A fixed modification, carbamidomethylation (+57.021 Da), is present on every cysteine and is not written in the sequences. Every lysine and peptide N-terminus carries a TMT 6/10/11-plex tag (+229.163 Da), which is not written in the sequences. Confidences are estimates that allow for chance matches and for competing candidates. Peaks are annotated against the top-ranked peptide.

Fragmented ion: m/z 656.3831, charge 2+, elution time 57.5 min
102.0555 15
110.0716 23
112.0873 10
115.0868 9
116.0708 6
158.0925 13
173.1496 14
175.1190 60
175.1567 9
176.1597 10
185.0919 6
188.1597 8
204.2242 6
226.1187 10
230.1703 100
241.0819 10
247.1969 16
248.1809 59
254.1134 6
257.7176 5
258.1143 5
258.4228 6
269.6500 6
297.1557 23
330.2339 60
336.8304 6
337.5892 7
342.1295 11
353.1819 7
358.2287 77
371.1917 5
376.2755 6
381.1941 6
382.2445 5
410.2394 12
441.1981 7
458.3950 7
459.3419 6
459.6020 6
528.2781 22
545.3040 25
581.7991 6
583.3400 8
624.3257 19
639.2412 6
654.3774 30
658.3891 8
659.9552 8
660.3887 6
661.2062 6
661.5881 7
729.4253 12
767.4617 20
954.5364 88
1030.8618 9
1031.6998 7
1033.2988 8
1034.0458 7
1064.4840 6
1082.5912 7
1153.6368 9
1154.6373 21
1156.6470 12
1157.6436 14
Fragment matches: 175.1190 y1; 545.3040 y5; 658.3891 y6; 729.4253 y7; 954.5364 y9; 358.2287 b1; 583.3400 b3; 654.3774 b4; 767.4617 b5; 158.0925 y1-NH3; 528.2781 y5-NH3; 330.2339 a1; 185.0919 PS internal; 226.1187 PQ internal; 297.1557 PQA internal; 371.1917 PSSV internal; 410.2394 PQAI internal; 112.0873 Imm-R-NH3; 230.1703 intact tag
Sequence: QPQAIPSSVR (0.99)
Precursor mass error: +0.5 ppm | Bonds covered: 5 of 9 | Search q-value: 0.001 | From protein: Transcription factor HIVEP2 (Hivep2, Q3UHF7) | Location: 504-513 | Measured neutral mass: 1310.752 Da | Order not fixed by the main ion series: P2-Q3, P6-V9

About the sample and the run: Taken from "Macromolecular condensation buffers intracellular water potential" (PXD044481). The sample was prepared from Mus musculus. The sample: material: primary lung fibroblasts; tmt channels: control, hypoosmotic, hyperosmotic, low temperature, high temperature (duplicates) mixed in one run. Proteins were digested with trypsin. The peptide ions were fragmented by HCD; the mass spectrometer was Q Exactive.